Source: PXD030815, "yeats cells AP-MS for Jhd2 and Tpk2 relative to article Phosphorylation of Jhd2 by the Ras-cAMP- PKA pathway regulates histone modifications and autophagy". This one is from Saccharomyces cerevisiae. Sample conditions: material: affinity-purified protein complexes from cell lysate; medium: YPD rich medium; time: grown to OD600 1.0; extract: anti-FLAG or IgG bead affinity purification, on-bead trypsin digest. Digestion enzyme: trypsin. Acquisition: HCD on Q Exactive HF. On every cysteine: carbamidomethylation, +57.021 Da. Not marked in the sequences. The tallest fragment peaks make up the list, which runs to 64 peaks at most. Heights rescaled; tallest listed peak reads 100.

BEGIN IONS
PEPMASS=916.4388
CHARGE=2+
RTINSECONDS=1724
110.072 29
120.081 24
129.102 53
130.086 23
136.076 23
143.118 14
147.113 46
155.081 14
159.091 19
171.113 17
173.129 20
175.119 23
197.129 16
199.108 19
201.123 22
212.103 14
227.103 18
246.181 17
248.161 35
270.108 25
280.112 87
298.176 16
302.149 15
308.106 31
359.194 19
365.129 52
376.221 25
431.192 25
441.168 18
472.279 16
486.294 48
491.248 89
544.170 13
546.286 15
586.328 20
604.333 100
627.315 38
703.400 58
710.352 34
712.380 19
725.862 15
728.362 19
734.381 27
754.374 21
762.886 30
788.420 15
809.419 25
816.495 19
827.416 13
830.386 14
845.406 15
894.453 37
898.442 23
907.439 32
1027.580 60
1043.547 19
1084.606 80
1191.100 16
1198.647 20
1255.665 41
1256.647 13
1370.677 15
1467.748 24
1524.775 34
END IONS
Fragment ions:
y1 147.113
y2 248.161
y3 376.221
y4 491.248
y5 604.333
y6 703.400
y9 1027.580
y10 1084.606
y11 1198.647
y12 1255.665
y14 1467.748
y14++ 734.381
y15 1524.775
y15++ 762.886
b2 308.106
b3 365.129
y1-H2O 129.102
y1-NH3 130.086
y3-NH3 359.194
y14-NH3++ 725.862
y15-NH3++ 754.374
y16-H2O++ 827.416
a2 280.112
parent-H2O++ 907.439
int(GP) 155.081
int(PN) 212.103
int(GPD) 270.108
int(FGP) 302.149
immonium F 120.081
Best candidate: CFGPDGNGPNLVIDQTK
Estimated confidence: 0.99
Mods: only the fixed ones
Elemental formula: C78H122N22O27S
Theoretical neutral mass: 1830.8570 Da
Cleavages seen: 12 of 16
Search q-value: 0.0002
Species: Saccharomyces cerevisiae
Peptide ends: one end was not made by the enzyme